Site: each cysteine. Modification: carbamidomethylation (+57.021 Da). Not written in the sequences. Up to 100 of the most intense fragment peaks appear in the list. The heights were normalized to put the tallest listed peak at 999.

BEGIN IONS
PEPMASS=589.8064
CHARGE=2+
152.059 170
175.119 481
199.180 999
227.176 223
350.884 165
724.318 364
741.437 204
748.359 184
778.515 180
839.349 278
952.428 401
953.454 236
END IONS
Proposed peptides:
1) LLLDSN[Deamidated]AEFR (medium)
Fragment assignments:
- a2, 199.18
- y1, 175.12
- y8, 952.43
- y6, 724.32
- y7, 839.35
- b2, 227.18

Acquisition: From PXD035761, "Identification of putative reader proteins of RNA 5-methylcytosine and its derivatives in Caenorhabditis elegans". The sample under study is from Caenorhabditis elegans. The sample: material: whole worm lysate, RNA bait pulldown; time: gravid adult; medium: NGM plates with E. coli HB101. The digestion used trypsin. Mass spectrometer used: Q Exactive. Multiply charged fragments may be listed at their singly charged m/z, since the data were charge-deconvoluted.